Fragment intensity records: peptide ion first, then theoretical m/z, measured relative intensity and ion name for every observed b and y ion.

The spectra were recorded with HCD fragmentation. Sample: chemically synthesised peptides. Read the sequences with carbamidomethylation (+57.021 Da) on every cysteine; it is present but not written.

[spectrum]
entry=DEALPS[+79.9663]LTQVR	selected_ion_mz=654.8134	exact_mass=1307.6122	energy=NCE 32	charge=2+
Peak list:
- m/z 175.119 (130) [y1]
- m/z 245.077 (839) [b2]
- m/z 274.187 (30) [y2]
- m/z 316.114 (999) [b3]
- m/z 402.246 (30) [y3]
- m/z 429.198 (50) [b4]
- m/z 440.718 (380) [y7++]
- m/z 497.260 (60) [y8++]
- m/z 503.294 (70) [y4]
- m/z 616.378 (60) [y5]
- m/z 880.429 (180) [y7]
- m/z 993.513 (20) [y8]

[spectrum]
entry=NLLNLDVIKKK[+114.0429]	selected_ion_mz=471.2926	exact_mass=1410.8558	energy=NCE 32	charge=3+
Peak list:
- m/z 228.134 (979) [b2]
- m/z 261.156 (230) [y1]
- m/z 315.719 (40) [y4++]
- m/z 341.218 (210) [b3]
- m/z 365.253 (150) [y5++]
- m/z 389.251 (390) [y2]
- m/z 422.766 (160) [y6++]
- m/z 479.308 (430) [y7++]
- m/z 517.346 (519) [y3]
- m/z 536.330 (839) [y8++]
- m/z 568.345 (20) [b5]
- m/z 592.872 (999) [y9++]
- m/z 630.430 (470) [y4]
- m/z 649.414 (60) [y10++]
- m/z 729.498 (320) [y5]
- m/z 844.525 (729) [y6]
- m/z 957.609 (280) [y7]
- m/z 1071.652 (80) [y8]

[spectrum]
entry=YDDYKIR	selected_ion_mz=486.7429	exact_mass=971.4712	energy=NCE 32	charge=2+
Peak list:
- m/z 175.119 (310) [y1]
- m/z 279.098 (330) [b2]
- m/z 288.203 (310) [y2]
- m/z 290.184 (350) [y4++]
- m/z 347.698 (360) [y5++]
- m/z 394.124 (330) [b3]
- m/z 405.211 (529) [y6++]
- m/z 416.298 (470) [y3]
- m/z 557.188 (10) [b4]
- m/z 579.361 (719) [y4]
- m/z 694.388 (909) [y5]
- m/z 798.367 (20) [b6]
- m/z 809.415 (999) [y6]

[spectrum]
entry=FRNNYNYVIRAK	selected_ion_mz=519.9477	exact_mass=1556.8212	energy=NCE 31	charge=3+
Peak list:
- m/z 147.113 (20) [y1]
- m/z 244.171 (40) [y4++]
- m/z 266.635 (40) [b4++]
- m/z 293.705 (90) [y5++]
- m/z 304.177 (30) [b2]
- m/z 348.167 (90) [b5++]
- m/z 374.251 (110) [y3]
- m/z 375.237 (100) [y6++]
- m/z 405.188 (150) [b6++]
- m/z 418.220 (30) [b3]
- m/z 432.259 (50) [y7++]
- m/z 486.720 (90) [b7++]
- m/z 487.335 (999) [y4]
- m/z 532.263 (460) [b4]
- m/z 586.404 (739) [y5]
- m/z 670.847 (60) [b10++]
- m/z 695.326 (290) [b5]
- m/z 706.365 (70) [b11++]
- m/z 749.467 (460) [y6]
- m/z 809.369 (470) [b6]
- m/z 863.510 (180) [y7]
- m/z 972.432 (160) [b7]

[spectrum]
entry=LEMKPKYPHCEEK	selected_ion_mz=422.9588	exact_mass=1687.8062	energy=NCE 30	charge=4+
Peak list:
- m/z 147.113 (310) [y1]
- m/z 243.134 (140) [b2]
- m/z 276.155 (170) [y2]
- m/z 351.647 (90) [y5++]
- m/z 396.522 (30) [y9+++]
- m/z 400.174 (290) [y6++]
- m/z 405.198 (50) [y3]
- m/z 439.220 (70) [y10+++]
- m/z 481.705 (70) [y7++]
- m/z 482.900 (90) [y11+++]
- m/z 514.907 (50) [b12+++]
- m/z 525.915 (60) [y12+++]
- m/z 545.753 (110) [y8++]
- m/z 565.229 (240) [y4]
- m/z 594.279 (999) [y9++]
- m/z 658.327 (210) [y10++]
- m/z 702.288 (230) [y5]
- m/z 799.340 (480) [y6]
- m/z 962.404 (250) [y7]
- m/z 1090.499 (40) [y8]
- m/z 1187.551 (40) [y9]

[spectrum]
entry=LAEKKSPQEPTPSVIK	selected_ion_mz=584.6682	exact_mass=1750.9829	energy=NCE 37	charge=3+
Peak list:
- m/z 147.113 (470) [y1]
- m/z 185.128 (500) [b2]
- m/z 260.197 (330) [y2]
- m/z 272.179 (30) [y5++]
- m/z 314.171 (80) [b3]
- m/z 322.703 (10) [y6++]
- m/z 359.265 (80) [y3]
- m/z 371.229 (180) [y7++]
- m/z 377.727 (10) [b7++]
- m/z 441.756 (30) [b8++]
- m/z 442.266 (70) [b4]
- m/z 446.297 (70) [y4]
- m/z 506.277 (80) [b9++]
- m/z 543.350 (999) [y5]
- m/z 548.306 (80) [y10++]
- m/z 554.803 (40) [b10++]
- m/z 570.361 (70) [b5]
- m/z 591.822 (20) [y11++]
- m/z 605.327 (140) [b11++]
- m/z 644.398 (200) [y6]
- m/z 655.869 (60) [y12++]
- m/z 657.393 (160) [b6]
- m/z 697.370 (90) [b13++]
- m/z 719.917 (110) [y13++]
- m/z 741.451 (939) [y7]
- m/z 746.904 (40) [b14++]
- m/z 754.446 (20) [b7]
- m/z 784.438 (70) [y14++]
- m/z 819.957 (70) [y15++]
- m/z 870.493 (140) [y8]
- m/z 882.504 (30) [b8]
- m/z 998.552 (20) [y9]
- m/z 1011.547 (110) [b9]
- m/z 1095.604 (210) [y10]
- m/z 1182.636 (120) [y11]
- m/z 1209.647 (40) [b11]
- m/z 1310.731 (30) [y12]

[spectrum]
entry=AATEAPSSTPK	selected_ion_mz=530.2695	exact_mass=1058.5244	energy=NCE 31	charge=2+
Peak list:
- m/z 143.081 (170) [b2]
- m/z 147.113 (60) [y1]
- m/z 244.129 (120) [b3]
- m/z 244.166 (170) [y2]
- m/z 308.669 (100) [y6++]
- m/z 344.187 (50) [y7++]
- m/z 345.213 (30) [y3]
- m/z 373.172 (100) [b4]
- m/z 432.245 (20) [y4]
- m/z 444.209 (70) [b5]
- m/z 459.232 (90) [y9++]
- m/z 494.751 (10) [y10++]
- m/z 519.277 (40) [y5]
- m/z 616.330 (999) [y6]
- m/z 687.367 (709) [y7]
- m/z 816.410 (300) [y8]
- m/z 917.457 (270) [y9]

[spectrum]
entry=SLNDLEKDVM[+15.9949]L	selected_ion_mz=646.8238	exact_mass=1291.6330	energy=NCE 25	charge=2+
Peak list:
- m/z 132.102 (119) [y1]
- m/z 201.123 (581) [b2]
- m/z 279.137 (850) [y2]
- m/z 315.166 (164) [b3]
- m/z 378.206 (75) [y3]
- m/z 430.193 (343) [b4]
- m/z 458.225 (75) [b8++]
- m/z 493.233 (30) [y4]
- m/z 507.759 (119) [b9++]
- m/z 543.277 (164) [b5]
- m/z 546.766 (209) [y9++]
- m/z 581.276 (641) [b10++]
- m/z 603.308 (60) [y10++]
- m/z 621.328 (313) [y5]
- m/z 672.320 (134) [b6]
- m/z 750.370 (701) [y6]
- m/z 800.415 (30) [b7]
- m/z 863.454 (388) [y7]
- m/z 915.442 (298) [b8]
- m/z 978.481 (432) [y8]
- m/z 1014.510 (999) [b9]
- m/z 1092.524 (954) [y9]
- m/z 1161.546 (224) [b10]

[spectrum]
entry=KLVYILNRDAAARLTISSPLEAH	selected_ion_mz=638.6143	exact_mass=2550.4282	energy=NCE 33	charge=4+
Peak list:
- m/z 156.077 (999) [y1]
- m/z 227.114 (340) [y2]
- m/z 242.186 (60) [b2]
- m/z 283.650 (10) [y5++]
- m/z 341.255 (40) [b3]
- m/z 356.156 (50) [y3]
- m/z 566.293 (30) [y5]
- m/z 645.685 (20) [y18+++]
- m/z 662.721 (30) [b18+++]
- m/z 683.378 (30) [y13++]
- m/z 718.896 (20) [y14++]
- m/z 737.734 (130) [y20+++]
- m/z 740.357 (10) [y7]
- m/z 770.757 (260) [y21+++]
- m/z 808.452 (160) [y22+++]
- m/z 993.578 (80) [b18++]

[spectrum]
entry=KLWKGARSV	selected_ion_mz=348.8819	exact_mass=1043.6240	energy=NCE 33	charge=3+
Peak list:
- m/z 118.086 (20) [y1]
- m/z 205.118 (20) [y2]
- m/z 242.186 (20) [b2]
- m/z 309.190 (50) [y6++]
- m/z 361.219 (70) [y3]
- m/z 402.230 (50) [y7++]
- m/z 428.266 (30) [b3]
- m/z 432.257 (130) [y4]
- m/z 458.772 (20) [y8++]
- m/z 489.278 (999) [y5]
- m/z 617.373 (569) [y6]
- m/z 803.452 (80) [y7]

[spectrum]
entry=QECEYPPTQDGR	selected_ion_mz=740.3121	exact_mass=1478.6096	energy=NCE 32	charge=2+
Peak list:
- m/z 175.119 (20) [y1]
- m/z 232.140 (180) [y2]
- m/z 258.108 (80) [b2]
- m/z 337.167 (20) [y6++]
- m/z 347.167 (30) [y3]
- m/z 385.693 (180) [y7++]
- m/z 418.139 (40) [b3]
- m/z 475.226 (20) [y4]
- m/z 547.182 (50) [b4]
- m/z 576.274 (20) [y5]
- m/z 673.326 (160) [y6]
- m/z 710.245 (10) [b5]
- m/z 770.379 (999) [y7]
- m/z 933.442 (180) [y8]
- m/z 1062.485 (60) [y9]
- m/z 1222.516 (130) [y10]

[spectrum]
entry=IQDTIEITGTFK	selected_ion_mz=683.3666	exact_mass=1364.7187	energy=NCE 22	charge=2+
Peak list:
- m/z 147.113 (50) [y1]
- m/z 242.150 (619) [b2]
- m/z 294.181 (50) [y2]
- m/z 357.177 (170) [b3]
- m/z 395.229 (10) [y3]
- m/z 452.250 (100) [y4]
- m/z 458.225 (150) [b4]
- m/z 553.298 (210) [y5]
- m/z 571.309 (100) [b5]
- m/z 626.825 (220) [y11++]
- m/z 666.382 (170) [y6]
- m/z 700.351 (50) [b6]
- m/z 795.425 (380) [y7]
- m/z 813.435 (50) [b7]
- m/z 908.509 (150) [y8]
- m/z 914.483 (10) [b8]
- m/z 1009.556 (170) [y9]
- m/z 1072.552 (20) [b10]
- m/z 1124.583 (999) [y10]
- m/z 1252.642 (70) [y11]

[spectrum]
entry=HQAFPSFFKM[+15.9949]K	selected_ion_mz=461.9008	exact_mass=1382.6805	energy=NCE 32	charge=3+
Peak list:
- m/z 147.113 (170) [y1]
- m/z 266.125 (340) [b2]
- m/z 285.159 (50) [y4++]
- m/z 291.145 (10) [b5++]
- m/z 294.148 (270) [y2]
- m/z 337.162 (440) [b3]
- m/z 358.694 (50) [y5++]
- m/z 402.210 (10) [y6++]
- m/z 422.243 (160) [y3]
- m/z 450.736 (150) [y7++]
- m/z 484.230 (999) [b4]
- m/z 569.312 (240) [y4]
- m/z 668.315 (110) [b6]
- m/z 716.380 (110) [y5]
- m/z 803.412 (120) [y6]
- m/z 815.383 (30) [b7]
- m/z 900.465 (100) [y7]